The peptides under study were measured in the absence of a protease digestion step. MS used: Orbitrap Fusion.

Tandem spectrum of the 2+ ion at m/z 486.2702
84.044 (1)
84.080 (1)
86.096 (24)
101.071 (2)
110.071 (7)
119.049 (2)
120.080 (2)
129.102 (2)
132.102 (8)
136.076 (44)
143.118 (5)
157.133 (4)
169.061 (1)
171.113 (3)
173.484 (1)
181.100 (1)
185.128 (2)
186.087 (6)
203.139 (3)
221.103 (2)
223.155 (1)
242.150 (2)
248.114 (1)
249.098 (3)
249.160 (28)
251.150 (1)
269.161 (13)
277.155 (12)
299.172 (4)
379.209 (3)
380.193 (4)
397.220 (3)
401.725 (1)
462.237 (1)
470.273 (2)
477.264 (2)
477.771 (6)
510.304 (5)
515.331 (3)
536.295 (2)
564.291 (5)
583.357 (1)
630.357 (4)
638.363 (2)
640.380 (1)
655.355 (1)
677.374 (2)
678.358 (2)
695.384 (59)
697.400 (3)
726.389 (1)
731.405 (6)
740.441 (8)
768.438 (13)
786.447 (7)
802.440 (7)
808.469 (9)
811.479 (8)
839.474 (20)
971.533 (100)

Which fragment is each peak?
971.53  p
695.38  y(6)
136.08  imm. Y
249.16  a(2)
86.10  imm. L/I
269.16  y(2)
277.16  b(2)
808.47  y(7)
132.10  y(1)
110.07  imm. H
186.09  GQ internal
510.30  y(4)
143.12  LG-CO internal
380.19  y(3)-NH3
299.17  LGQ internal
171.11  LG internal
397.22  y(3)
379.21  y(3)-H2O
678.36  y(6)-NH3
242.15  QI internal
477.26  p-H2O^2
101.07  imm. Q
638.36  y(5)
84.04  imm. Q-NH3
251.15  y(2)-H2O
462.24  b(4)

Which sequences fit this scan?
* YLGQIQHI - 99%

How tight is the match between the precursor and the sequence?
The calculated m/z is 486.2691, so the error is +2.3 ppm.